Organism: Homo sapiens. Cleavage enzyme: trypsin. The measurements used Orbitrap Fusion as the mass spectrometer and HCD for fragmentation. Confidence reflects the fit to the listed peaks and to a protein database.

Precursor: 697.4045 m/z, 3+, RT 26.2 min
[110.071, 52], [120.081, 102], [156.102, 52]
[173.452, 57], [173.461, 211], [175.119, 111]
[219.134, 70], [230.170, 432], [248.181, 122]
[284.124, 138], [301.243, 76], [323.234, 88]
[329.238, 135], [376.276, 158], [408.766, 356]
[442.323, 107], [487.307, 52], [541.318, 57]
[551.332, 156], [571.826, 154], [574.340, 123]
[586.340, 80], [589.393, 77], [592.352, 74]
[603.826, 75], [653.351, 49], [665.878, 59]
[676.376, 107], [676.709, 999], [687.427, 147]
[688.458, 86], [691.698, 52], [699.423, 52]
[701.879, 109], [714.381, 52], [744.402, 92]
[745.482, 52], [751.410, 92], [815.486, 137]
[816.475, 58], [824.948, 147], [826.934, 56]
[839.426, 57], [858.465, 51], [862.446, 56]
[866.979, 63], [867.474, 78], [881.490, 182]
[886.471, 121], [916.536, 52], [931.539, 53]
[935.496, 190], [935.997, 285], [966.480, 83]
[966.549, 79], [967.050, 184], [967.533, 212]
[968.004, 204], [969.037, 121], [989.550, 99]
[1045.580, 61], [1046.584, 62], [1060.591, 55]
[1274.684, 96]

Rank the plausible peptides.
[TMT6plex]-VIFVGEDAVDAGGVRK[TMT6plex] (very strong)

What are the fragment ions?
120.081 (immonium F), 230.170 (tag ion), 301.243 (a1), 329.238 (b1), 376.276 (y1), 408.766 (y6 2+), 442.323 (b2), 551.332 (y9 2+), 589.393 (b3), 688.458 (b4), 701.879 (y12 2+), 745.482 (b5), 751.410 (y13 2+), 824.948 (y14 2+), 881.490 (y15 2+), 989.550 (b7), 1060.591 (b8), 1274.684 (b10)

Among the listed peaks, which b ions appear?
b1, b2, b3, b4, b5, b7, b8 and b10.